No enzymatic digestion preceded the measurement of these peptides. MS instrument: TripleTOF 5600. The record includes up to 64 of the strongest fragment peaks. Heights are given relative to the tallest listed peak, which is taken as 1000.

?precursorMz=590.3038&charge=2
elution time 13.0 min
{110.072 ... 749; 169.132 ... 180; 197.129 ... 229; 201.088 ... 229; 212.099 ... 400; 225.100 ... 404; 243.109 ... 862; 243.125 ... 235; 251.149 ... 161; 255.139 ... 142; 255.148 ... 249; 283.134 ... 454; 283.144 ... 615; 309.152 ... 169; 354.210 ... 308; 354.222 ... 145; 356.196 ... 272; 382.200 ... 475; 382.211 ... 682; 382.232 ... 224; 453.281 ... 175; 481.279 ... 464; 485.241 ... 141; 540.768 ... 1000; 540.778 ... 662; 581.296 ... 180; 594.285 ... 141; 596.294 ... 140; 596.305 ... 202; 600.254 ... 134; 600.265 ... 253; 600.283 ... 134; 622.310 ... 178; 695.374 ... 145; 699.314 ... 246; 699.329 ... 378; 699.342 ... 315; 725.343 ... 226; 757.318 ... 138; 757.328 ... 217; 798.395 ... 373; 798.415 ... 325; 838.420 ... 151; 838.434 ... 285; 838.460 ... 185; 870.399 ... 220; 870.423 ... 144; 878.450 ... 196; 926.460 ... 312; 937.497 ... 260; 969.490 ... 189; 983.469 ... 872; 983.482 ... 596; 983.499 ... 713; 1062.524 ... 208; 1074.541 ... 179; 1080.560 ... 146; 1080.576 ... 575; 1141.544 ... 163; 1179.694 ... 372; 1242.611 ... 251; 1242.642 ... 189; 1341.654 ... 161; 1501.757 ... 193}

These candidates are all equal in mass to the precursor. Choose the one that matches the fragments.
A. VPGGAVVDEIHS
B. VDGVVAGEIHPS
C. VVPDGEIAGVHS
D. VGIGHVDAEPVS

Answer: A

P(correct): 0.99
Annotated peaks: 243.109 (y2 +HS); 356.196 (y3 +I); 485.241 (y4 +E); 600.265 (y5 +D); 699.329 (y6 +V); 798.395 (y7 +V); 926.460 (y9 +GA); 983.482 (y10 +G); 540.768 (y11 2+ +P); 197.129 (b2 +VP); 382.211 (b5 +GGA); 481.279 (b6 +V); 695.374 (b8 +VD); 937.497 (b10 +EI); 1074.541 (b11 +H); 225.100 (y2-H2O); 1062.524 (y11-H2O); 169.132 (a2); 453.281 (a6); 581.296 (prec-H2O 2+); 110.072 (imm(H))